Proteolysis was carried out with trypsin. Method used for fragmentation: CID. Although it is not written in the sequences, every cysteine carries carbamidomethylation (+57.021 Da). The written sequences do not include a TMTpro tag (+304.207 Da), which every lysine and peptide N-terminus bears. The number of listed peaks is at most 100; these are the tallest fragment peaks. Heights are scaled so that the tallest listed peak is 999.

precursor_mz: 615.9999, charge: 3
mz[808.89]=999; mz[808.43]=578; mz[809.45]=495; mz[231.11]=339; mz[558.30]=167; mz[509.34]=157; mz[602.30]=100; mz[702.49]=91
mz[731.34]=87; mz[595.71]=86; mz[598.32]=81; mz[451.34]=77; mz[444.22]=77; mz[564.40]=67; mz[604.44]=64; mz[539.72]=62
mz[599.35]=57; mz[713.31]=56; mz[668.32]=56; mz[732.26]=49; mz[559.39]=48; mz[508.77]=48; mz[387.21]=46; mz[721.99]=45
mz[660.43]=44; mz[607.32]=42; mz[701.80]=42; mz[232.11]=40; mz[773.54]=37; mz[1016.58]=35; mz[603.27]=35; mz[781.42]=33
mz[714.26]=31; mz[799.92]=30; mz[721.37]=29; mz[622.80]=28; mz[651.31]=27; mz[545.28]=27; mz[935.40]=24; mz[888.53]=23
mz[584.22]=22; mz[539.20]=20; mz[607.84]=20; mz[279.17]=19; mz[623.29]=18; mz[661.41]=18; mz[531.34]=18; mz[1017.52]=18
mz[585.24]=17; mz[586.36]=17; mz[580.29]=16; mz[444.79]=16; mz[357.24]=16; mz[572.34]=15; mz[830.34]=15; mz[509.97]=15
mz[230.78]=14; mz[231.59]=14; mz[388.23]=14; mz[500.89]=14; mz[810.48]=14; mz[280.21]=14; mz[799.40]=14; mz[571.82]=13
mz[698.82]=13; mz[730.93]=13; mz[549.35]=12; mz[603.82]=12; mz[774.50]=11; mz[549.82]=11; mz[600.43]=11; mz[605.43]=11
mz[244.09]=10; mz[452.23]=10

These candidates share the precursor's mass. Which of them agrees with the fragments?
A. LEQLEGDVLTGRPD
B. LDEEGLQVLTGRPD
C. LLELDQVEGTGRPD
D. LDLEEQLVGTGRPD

Choice C, LLELDQVEGTGRPD. b and y ions matched to peaks: 4 for A, 4 for B, 9 for C and 5 for D.

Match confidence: confident
Ion assignments: 808.43 b12^2 | 602.30 y6 | 731.34 y7 | 444.22 y4 | 713.31 y7-H2O | 387.21 y3 | 660.43 b3 | 773.54 b4 | 1016.58 b6 | 799.92 b12-NH3^2 | 545.28 y5 | 888.53 b5 | 585.24 y6-NH3